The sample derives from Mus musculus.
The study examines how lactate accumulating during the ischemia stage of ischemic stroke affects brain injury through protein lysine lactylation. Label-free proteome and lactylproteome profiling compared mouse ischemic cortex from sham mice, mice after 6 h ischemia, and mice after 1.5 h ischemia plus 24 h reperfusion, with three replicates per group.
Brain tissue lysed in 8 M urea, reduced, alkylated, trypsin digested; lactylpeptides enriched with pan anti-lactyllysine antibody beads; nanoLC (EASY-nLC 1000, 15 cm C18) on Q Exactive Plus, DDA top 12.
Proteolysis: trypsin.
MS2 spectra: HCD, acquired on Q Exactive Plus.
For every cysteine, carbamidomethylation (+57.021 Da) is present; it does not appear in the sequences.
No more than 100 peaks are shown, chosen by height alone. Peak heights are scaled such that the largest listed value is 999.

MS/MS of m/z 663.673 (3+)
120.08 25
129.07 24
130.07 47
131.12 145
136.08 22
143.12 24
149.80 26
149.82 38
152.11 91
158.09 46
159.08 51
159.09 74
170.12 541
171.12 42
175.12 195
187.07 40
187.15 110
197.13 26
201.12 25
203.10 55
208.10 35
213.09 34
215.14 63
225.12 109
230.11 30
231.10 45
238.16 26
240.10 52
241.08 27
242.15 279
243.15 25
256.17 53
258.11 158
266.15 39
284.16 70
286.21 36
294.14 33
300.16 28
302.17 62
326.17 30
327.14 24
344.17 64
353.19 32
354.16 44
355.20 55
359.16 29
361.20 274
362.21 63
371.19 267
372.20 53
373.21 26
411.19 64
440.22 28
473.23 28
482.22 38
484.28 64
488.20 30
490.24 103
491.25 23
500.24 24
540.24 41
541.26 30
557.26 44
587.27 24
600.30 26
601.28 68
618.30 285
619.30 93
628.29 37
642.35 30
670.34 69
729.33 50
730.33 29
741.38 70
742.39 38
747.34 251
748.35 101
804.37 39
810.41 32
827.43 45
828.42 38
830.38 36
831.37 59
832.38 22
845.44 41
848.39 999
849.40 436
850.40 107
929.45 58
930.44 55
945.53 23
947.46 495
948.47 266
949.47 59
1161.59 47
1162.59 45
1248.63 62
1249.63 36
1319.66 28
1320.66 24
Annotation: y1 +R 175.12, y2 +W 361.20, y3 +E 490.24, y4 +Q 618.30, y5 +E 747.34, y6 +T 848.39, y7 +V 947.46, y8 +K[+86.0368] 1161.59, y9 +S 1248.63, y10 +A 1319.66, b2 +LQ 242.15, b3 +E 371.19, b4 +L 484.28, b6 +DA 670.34, b7 +A 741.38, y1-NH3 158.09, y2-NH3 344.17, y4-H2O 600.30, y4-NH3 601.28, y5-H2O 729.33, y6-H2O 830.38, y6-NH3 831.37, y7-H2O 929.45, b2-NH3 225.12, b3-H2O 353.19, b3-NH3 354.16, b8-H2O 810.41, a6 642.35, internal AS 159.08, internal DA 187.07, internal VT 201.12, internal TE-CO 203.10, internal TE-H2O 213.09, internal AAS 230.11, internal TE 231.10, internal QE-H2O 240.10, internal QE 258.11, internal SK[+86.0368]-H2O 284.16, internal LDA 300.16, internal SK[+86.0368] 302.17, internal ASK[+86.0368]-H2O 355.20, internal TEQ 359.16, internal ASK[+86.0368] 373.21, internal TEQE 488.20, imm(W) 159.09, b2 13C 243.15, y2 13C 362.21, b3 13C 372.20, y3 13C 491.25, y4 13C 619.30, y5-H2O 13C 730.33, b7 13C 742.39, y5 13C 748.35, y6-NH3 13C 832.38, y6 13C 849.40, y6 13C2 850.40, y7 13C 948.47, y7 13C2 949.47, y8 13C 1162.59, y9 13C 1249.63, y10 13C 1320.66
Best match: LQELDAASK[+86.0368]VTEQEWR (good)
Modifications: hydroxyisobutyrylation on K9
Explained intensity: 75%
Bonds covered: 13 of 15
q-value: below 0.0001
Species: Mus musculus
Stretches of unproven order: L1-Q2, D5-A6